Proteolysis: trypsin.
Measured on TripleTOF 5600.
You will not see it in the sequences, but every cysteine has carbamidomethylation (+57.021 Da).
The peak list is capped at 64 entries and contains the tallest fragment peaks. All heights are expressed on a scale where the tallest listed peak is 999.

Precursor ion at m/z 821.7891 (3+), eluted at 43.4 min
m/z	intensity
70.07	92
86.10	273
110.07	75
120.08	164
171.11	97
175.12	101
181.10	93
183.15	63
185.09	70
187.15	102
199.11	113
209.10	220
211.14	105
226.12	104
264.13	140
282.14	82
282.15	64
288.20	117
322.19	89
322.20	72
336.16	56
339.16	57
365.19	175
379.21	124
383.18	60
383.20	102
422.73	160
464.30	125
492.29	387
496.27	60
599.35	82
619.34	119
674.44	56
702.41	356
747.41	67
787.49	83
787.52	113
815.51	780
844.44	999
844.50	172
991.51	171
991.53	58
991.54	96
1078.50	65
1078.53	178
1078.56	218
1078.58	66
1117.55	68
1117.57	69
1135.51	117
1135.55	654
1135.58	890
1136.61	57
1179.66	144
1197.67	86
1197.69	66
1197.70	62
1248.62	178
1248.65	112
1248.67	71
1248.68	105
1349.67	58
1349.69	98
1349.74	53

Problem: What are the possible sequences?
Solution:
1. AHLGLPLLPTTTIGSFPQTTELR (confident, 99%)

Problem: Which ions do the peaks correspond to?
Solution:
m/z 175.12: y1
m/z 288.20: y2
m/z 619.34: y5
m/z 747.41: y6
m/z 844.44: y7
m/z 422.73: y7(2+)
m/z 991.53: y8
m/z 496.27: y8(2+)
m/z 1078.56: y9
m/z 1135.58: y10
m/z 1248.67: y11
m/z 1349.69: y12
m/z 209.10: b2
m/z 322.19: b3
m/z 379.21: b4
m/z 492.29: b5
m/z 815.51: b8
m/z 1117.57: y10-18
m/z 181.10: b4-18(2+)
m/z 1197.70: b12-18
m/z 599.35: b12-18(2+)
m/z 1136.61: b22-17(2+)
m/z 464.30: a5
m/z 787.52: a8
m/z 171.11: int LG
m/z 199.11: int PT
m/z 211.14: int LP
m/z 226.12: int PQ
m/z 70.07: imm. P
m/z 86.10: imm. L/I
m/z 110.07: imm. H
m/z 120.08: imm. F